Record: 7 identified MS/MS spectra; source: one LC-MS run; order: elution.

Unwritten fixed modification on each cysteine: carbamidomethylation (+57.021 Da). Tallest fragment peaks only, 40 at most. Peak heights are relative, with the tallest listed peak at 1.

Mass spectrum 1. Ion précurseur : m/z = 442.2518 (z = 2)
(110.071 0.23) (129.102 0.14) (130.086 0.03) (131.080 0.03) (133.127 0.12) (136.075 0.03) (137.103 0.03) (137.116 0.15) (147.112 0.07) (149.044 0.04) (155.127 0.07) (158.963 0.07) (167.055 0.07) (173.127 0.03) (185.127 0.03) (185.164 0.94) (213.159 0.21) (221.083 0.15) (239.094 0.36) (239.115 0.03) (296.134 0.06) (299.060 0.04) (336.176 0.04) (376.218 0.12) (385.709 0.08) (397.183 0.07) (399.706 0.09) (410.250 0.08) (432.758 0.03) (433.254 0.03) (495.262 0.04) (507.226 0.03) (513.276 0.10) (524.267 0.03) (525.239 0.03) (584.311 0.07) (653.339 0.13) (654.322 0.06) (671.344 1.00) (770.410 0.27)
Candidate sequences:
#1 IVSAHTQK (0.99)
Formula: C38H66N12O12 | Protein: Translation factor GUF1, mitochondrial (GUF1, Q8N442)
What each peak is:
(110.071 0.23)(imm H) (129.102 0.14)(y1-18) (130.086 0.03)(y1-17) (131.080 0.03)(unassigned) (133.127 0.12)(unassigned) (136.075 0.03)(unassigned) (137.103 0.03)(unassigned) (137.116 0.15)(unassigned) (147.112 0.07)(y1) (149.044 0.04)(unassigned) (155.127 0.07)(unassigned) (158.963 0.07)(unassigned) (167.055 0.07)(unassigned) (173.127 0.03)(unassigned) (185.127 0.03)(unassigned) (185.164 0.94)(a2) (213.159 0.21)(b2) (221.083 0.15)(unassigned) (239.094 0.36)(unassigned) (239.115 0.03)(int HT) (296.134 0.06)(int SAH) (299.060 0.04)(unassigned) (336.176 0.04)(y6^2+) (376.218 0.12)(y3) (385.709 0.08)(y7^2+) (397.183 0.07)(int SAHT) (399.706 0.09)(unassigned) (410.250 0.08)(unassigned) (432.758 0.03)(unassigned) (433.254 0.03)(unassigned) (495.262 0.04)(y4-18) (507.226 0.03)(unassigned) (513.276 0.10)(y4) (524.267 0.03)(unassigned) (525.239 0.03)(unassigned) (584.311 0.07)(y5) (653.339 0.13)(y6-18) (654.322 0.06)(y6-17) (671.344 1.00)(y6) (770.410 0.27)(y7)

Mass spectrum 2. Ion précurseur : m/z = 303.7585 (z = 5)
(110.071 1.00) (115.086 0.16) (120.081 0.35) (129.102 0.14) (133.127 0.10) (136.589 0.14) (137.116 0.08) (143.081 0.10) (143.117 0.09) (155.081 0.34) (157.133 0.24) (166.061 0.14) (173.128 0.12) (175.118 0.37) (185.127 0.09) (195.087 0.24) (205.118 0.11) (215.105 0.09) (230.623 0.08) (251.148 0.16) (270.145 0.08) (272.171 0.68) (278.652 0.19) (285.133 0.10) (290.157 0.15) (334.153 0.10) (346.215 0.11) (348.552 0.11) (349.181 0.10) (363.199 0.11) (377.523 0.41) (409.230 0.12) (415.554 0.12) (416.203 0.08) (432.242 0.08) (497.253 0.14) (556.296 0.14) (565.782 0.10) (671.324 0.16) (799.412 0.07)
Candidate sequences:
#1 EAALHGHKDFHPR (0.99)
Formula: C67H99N23O18 | Protein: Ras-related protein Rab-34 (RAB34, Q9BZG1)
What each peak is:
(110.071 1.00)(imm H) (115.086 0.16)(int AA-28) (120.081 0.35)(imm F) (129.102 0.14)(unassigned) (133.127 0.10)(unassigned) (136.589 0.14)(y2^2+) (137.116 0.08)(unassigned) (143.081 0.10)(int AA) (143.117 0.09)(unassigned) (155.081 0.34)(unassigned) (157.133 0.24)(int AL-28) (166.061 0.14)(unassigned) (173.128 0.12)(unassigned) (175.118 0.37)(y1) (185.127 0.09)(int AL) (195.087 0.24)(int HG) (205.118 0.11)(y3^2+) (215.105 0.09)(unassigned) (230.623 0.08)(unassigned) (251.148 0.16)(int LH) (270.145 0.08)(unassigned) (272.171 0.68)(y2) (278.652 0.19)(y4^2+) (285.133 0.10)(int FH) (290.157 0.15)(unassigned) (334.153 0.10)(unassigned) (346.215 0.11)(unassigned) (348.552 0.11)(unassigned) (349.181 0.10)(unassigned) (363.199 0.11)(unassigned) (377.523 0.41)(y9^3+) (409.230 0.12)(y3) (415.554 0.12)(unassigned) (416.203 0.08)(unassigned) (432.242 0.08)(unassigned) (497.253 0.14)(y8^2+) (556.296 0.14)(y4) (565.782 0.10)(y9^2+) (671.324 0.16)(y5) (799.412 0.07)(y6)

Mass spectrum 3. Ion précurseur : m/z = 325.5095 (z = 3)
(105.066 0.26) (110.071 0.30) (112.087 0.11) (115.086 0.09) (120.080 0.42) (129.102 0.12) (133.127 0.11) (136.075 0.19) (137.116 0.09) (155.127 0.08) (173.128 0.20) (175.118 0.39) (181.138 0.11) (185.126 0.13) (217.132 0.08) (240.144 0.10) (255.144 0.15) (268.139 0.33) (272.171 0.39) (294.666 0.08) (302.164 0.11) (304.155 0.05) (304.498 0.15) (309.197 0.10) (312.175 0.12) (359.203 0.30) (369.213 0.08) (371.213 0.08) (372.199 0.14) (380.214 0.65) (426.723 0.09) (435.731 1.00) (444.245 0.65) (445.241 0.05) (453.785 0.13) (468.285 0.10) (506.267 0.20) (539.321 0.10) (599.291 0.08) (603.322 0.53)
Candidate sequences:
#1 SQRPFSPR (0.99)
Formula: C42H67N15O12 | Protein: Leucine zipper protein 1 (LUZP1, Q86V48)
What each peak is:
(105.066 0.26)(unassigned) (110.071 0.30)(unassigned) (112.087 0.11)(imm R-17) (115.086 0.09)(unassigned) (120.080 0.42)(imm F) (129.102 0.12)(unassigned) (133.127 0.11)(unassigned) (136.075 0.19)(unassigned) (137.116 0.09)(unassigned) (155.127 0.08)(unassigned) (173.128 0.20)(unassigned) (175.118 0.39)(y1) (181.138 0.11)(unassigned) (185.126 0.13)(unassigned) (217.132 0.08)(unassigned) (240.144 0.10)(unassigned) (255.144 0.15)(y2-17) (268.139 0.33)(unassigned) (272.171 0.39)(y2) (294.666 0.08)(unassigned) (302.164 0.11)(y5^2+) (304.155 0.05)(unassigned) (304.498 0.15)(unassigned) (309.197 0.10)(unassigned) (312.175 0.12)(unassigned) (359.203 0.30)(y3) (369.213 0.08)(unassigned) (371.213 0.08)(y6-18^2+) (372.199 0.14)(b3) (380.214 0.65)(y6^2+) (426.723 0.09)(unassigned) (435.731 1.00)(y7-17^2+) (444.245 0.65)(y7^2+) (445.241 0.05)(unassigned) (453.785 0.13)(unassigned) (468.285 0.10)(unassigned) (506.267 0.20)(y4) (539.321 0.10)(unassigned) (599.291 0.08)(b5-17) (603.322 0.53)(y5)

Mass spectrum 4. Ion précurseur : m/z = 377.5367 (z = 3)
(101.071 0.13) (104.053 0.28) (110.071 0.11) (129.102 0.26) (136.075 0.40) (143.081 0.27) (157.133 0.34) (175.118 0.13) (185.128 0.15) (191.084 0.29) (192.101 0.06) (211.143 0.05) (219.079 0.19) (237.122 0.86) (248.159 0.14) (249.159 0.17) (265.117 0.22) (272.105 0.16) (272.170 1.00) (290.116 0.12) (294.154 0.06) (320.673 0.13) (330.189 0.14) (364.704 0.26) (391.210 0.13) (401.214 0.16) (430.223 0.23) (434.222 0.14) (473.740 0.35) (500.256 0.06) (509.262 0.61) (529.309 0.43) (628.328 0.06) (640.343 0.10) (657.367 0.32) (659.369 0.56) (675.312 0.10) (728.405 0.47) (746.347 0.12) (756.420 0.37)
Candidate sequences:
#1 LASMAQKEPR (0.99)
Formula: C47H83N15O15S | Protein: Threonine--tRNA ligase, mitochondrial (TARS2, Q9BW92)
What each peak is:
(101.071 0.13)(imm Q) (104.053 0.28)(imm M) (110.071 0.11)(unassigned) (129.102 0.26)(unassigned) (136.075 0.40)(unassigned) (143.081 0.27)(unassigned) (157.133 0.34)(a2) (175.118 0.13)(y1) (185.128 0.15)(b2) (191.084 0.29)(int SM-28) (192.101 0.06)(unassigned) (211.143 0.05)(unassigned) (219.079 0.19)(int SM) (237.122 0.86)(unassigned) (248.159 0.14)(unassigned) (249.159 0.17)(unassigned) (265.117 0.22)(unassigned) (272.105 0.16)(int ASM-18) (272.170 1.00)(y2) (290.116 0.12)(int ASM) (294.154 0.06)(unassigned) (320.673 0.13)(y5-17^2+) (330.189 0.14)(unassigned) (364.704 0.26)(y6^2+) (391.210 0.13)(unassigned) (401.214 0.16)(y3) (430.223 0.23)(b8^2+) (434.222 0.14)(unassigned) (473.740 0.35)(y8^2+) (500.256 0.06)(y9-18^2+) (509.262 0.61)(y9^2+) (529.309 0.43)(y4) (628.328 0.06)(unassigned) (640.343 0.10)(y5-17) (657.367 0.32)(y5) (659.369 0.56)(unassigned) (675.312 0.10)(unassigned) (728.405 0.47)(y6) (746.347 0.12)(unassigned) (756.420 0.37)(unassigned)

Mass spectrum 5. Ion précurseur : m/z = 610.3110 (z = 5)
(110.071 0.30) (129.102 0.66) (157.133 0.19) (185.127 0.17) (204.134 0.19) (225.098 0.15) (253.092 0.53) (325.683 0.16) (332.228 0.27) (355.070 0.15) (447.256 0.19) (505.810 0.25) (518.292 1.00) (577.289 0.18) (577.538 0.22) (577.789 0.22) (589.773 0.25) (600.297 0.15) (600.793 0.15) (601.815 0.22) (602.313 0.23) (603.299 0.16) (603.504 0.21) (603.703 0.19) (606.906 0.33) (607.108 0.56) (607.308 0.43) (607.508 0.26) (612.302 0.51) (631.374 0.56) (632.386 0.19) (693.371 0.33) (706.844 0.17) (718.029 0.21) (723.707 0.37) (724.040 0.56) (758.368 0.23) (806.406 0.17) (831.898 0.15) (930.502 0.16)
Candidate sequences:
#1 DHSKPISNPSDNKELPKADTNQLADKGK (0.90)
Formula: C128H211N39O47 | Protein: Trans-Golgi network integral membrane protein 2 (TGOLN2, O43493)
What each peak is:
(110.071 0.30)(imm H) (129.102 0.66)(y1-18) (157.133 0.19)(int LA-28) (185.127 0.17)(int LA) (204.134 0.19)(y2) (225.098 0.15)(a2) (253.092 0.53)(b2) (325.683 0.16)(unassigned) (332.228 0.27)(y3) (355.070 0.15)(unassigned) (447.256 0.19)(y4) (505.810 0.25)(unassigned) (518.292 1.00)(y5) (577.289 0.18)(unassigned) (577.538 0.22)(unassigned) (577.789 0.22)(unassigned) (589.773 0.25)(b11^2+) (600.297 0.15)(unassigned) (600.793 0.15)(unassigned) (601.815 0.22)(unassigned) (602.313 0.23)(unassigned) (603.299 0.16)(unassigned) (603.504 0.21)(unassigned) (603.703 0.19)(unassigned) (606.906 0.33)(p-17^5+) (607.108 0.56)(p-17^5+ 13C) (607.308 0.43)(p-17^5+ 13C2) (607.508 0.26)(p-17^5+ 13C3) (612.302 0.51)(unassigned) (631.374 0.56)(y6) (632.386 0.19)(unassigned) (693.371 0.33)(y13^2+) (706.844 0.17)(unassigned) (718.029 0.21)(unassigned) (723.707 0.37)(y20^3+) (724.040 0.56)(y20^3+ 13C) (758.368 0.23)(unassigned) (806.406 0.17)(unassigned) (831.898 0.15)(b15^2+) (930.502 0.16)(unassigned)

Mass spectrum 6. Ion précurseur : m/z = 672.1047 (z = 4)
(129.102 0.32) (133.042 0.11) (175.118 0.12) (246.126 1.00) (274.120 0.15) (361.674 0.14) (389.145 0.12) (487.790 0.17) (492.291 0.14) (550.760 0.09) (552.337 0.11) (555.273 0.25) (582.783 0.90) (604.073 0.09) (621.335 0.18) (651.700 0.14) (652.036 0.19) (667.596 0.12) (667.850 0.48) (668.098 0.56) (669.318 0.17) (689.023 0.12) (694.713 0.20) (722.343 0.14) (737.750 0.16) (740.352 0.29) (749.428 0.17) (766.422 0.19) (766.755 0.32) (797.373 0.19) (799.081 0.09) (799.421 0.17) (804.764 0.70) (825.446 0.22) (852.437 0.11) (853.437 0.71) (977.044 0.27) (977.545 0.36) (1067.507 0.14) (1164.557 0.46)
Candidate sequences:
#1 CIDSKEPIERPEEKPKKEGFIR (0.90)
Formula: C117H193N33O37S | Protein: Protein PRRC2C (PRRC2C, Q9Y520)
What each peak is:
(129.102 0.32)(unassigned) (133.042 0.11)(a1) (175.118 0.12)(y1) (246.126 1.00)(a2) (274.120 0.15)(b2) (361.674 0.14)(unassigned) (389.145 0.12)(b3) (487.790 0.17)(y8^2+) (492.291 0.14)(y4) (550.760 0.09)(unassigned) (552.337 0.11)(unassigned) (555.273 0.25)(unassigned) (582.783 0.90)(unassigned) (604.073 0.09)(unassigned) (621.335 0.18)(y5) (651.700 0.14)(y16^3+) (652.036 0.19)(y16^3+ 13C) (667.596 0.12)(p-18^4+) (667.850 0.48)(p-17^4+) (668.098 0.56)(p-17^4+ 13C) (669.318 0.17)(unassigned) (689.023 0.12)(b17^3+) (694.713 0.20)(y17^3+) (722.343 0.14)(unassigned) (737.750 0.16)(unassigned) (740.352 0.29)(unassigned) (749.428 0.17)(y6) (766.422 0.19)(y19^3+) (766.755 0.32)(y19^3+ 13C) (797.373 0.19)(unassigned) (799.081 0.09)(unassigned) (799.421 0.17)(unassigned) (804.764 0.70)(y20^3+) (825.446 0.22)(unassigned) (852.437 0.11)(unassigned) (853.437 0.71)(unassigned) (977.044 0.27)(y16^2+) (977.545 0.36)(y16^2+ 13C) (1067.507 0.14)(unassigned) (1164.557 0.46)(unassigned)

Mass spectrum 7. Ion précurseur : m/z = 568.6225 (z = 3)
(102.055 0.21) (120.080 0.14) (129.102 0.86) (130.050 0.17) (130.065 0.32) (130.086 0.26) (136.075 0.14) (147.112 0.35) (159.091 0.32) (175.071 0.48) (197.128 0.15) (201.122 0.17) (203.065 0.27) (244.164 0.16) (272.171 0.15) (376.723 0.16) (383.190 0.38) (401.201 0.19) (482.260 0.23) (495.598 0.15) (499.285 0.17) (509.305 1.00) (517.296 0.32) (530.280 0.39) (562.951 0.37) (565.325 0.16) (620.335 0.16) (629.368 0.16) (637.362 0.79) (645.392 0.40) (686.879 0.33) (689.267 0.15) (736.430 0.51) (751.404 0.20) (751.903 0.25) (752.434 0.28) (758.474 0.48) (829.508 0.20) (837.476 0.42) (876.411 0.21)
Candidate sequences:
#1 DSEDKNWALKEQLK (0.99)
Formula: C74H118N20O26 | Protein: Peregrin (BRPF1, P55201)
What each peak is:
(102.055 0.21)(imm E) (120.080 0.14)(unassigned) (129.102 0.86)(y1-18) (130.050 0.17)(unassigned) (130.065 0.32)(unassigned) (130.086 0.26)(y1-17) (136.075 0.14)(unassigned) (147.112 0.35)(y1) (159.091 0.32)(imm W) (175.071 0.48)(a2) (197.128 0.15)(unassigned) (201.122 0.17)(unassigned) (203.065 0.27)(b2) (244.164 0.16)(unassigned) (272.171 0.15)(unassigned) (376.723 0.16)(unassigned) (383.190 0.38)(unassigned) (401.201 0.19)(unassigned) (482.260 0.23)(unassigned) (495.598 0.15)(unassigned) (499.285 0.17)(y4-18) (509.305 1.00)(unassigned) (517.296 0.32)(y4) (530.280 0.39)(y13^3+) (562.951 0.37)(p-17^3+) (565.325 0.16)(y9^2+) (620.335 0.16)(unassigned) (629.368 0.16)(y10^2+) (637.362 0.79)(unassigned) (645.392 0.40)(y5) (686.879 0.33)(y11^2+) (689.267 0.15)(b6) (736.430 0.51)(unassigned) (751.404 0.20)(y12^2+) (751.903 0.25)(y12^2+ 13C) (752.434 0.28)(unassigned) (758.474 0.48)(y6) (829.508 0.20)(y7) (837.476 0.42)(unassigned) (876.411 0.21)(unassigned)

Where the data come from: Sample: Homo sapiens. Conditions of this sample: extract: whole proteome; method: triplex SILAC (light/medium/heavy), basic reversed-phase fractionation, Q Exactive; silac mix: light lenalidomide 1 uM, medium lenalidomide 10 uM, heavy DMSO; fraction: 17. Protein cleavage by trypsin. Fragmentation = HCD.